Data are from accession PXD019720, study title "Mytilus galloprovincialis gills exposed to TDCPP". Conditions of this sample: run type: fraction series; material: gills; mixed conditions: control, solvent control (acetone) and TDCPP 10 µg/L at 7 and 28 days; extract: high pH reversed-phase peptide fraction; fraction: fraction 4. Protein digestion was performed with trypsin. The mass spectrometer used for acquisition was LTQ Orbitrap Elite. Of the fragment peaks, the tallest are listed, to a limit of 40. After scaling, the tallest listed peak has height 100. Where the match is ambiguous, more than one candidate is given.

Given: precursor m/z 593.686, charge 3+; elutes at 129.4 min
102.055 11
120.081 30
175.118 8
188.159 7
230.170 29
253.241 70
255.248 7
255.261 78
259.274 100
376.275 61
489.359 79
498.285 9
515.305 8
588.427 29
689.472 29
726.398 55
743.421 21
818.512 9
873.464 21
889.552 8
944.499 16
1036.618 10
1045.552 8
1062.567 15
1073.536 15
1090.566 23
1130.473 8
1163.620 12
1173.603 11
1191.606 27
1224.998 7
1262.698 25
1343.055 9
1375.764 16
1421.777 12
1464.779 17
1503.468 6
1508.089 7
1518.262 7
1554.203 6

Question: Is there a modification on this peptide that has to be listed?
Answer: Yes. Reportable: a TMT 6/10/11-plex tag on the N-terminus and a TMT 6/10/11-plex tag on K11.

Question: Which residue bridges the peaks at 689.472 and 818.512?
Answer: The spacing comes out at 129.040. That corresponds to glutamate (E), residue mass 129.043.

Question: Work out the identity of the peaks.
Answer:
376.275  y1+ +K(+229.16)
489.359  y2+ +L
588.427  y3+ +V
689.472  y4+ +T
818.512  y5+ +E
889.552  y6+ +A
1036.618  y7+ +F
515.305  b2+ +(+229.16)-ER
743.421  b4+ +ID
1090.566  b7+ +FAE
1191.606  b8+ +T
498.285  b2-NH3+
726.398  b4-NH3+
873.464  b5-NH3+
944.499  b6-NH3+
1073.536  b7-NH3+
1173.603  b8-H2O+
1062.567  a7+
1163.620  a8+
102.055  immonium E
120.081  immonium F
230.170  intact tag

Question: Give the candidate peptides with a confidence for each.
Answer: (+229.16)-ERIDFAETVLK(+229.16), 98%

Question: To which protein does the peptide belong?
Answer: Myosin I (MGAL_10B069192, A0A8B6C3L8), residues 773 to 783.

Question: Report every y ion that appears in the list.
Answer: y1, y2, y3, y4, y5, y6 and y7.

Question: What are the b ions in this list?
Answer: b2, b4, b7 and b8.

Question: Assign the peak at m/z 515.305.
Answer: m/z 515.305 corresponds to b2+, i.e. the first 2 residues (ER), charge 1+.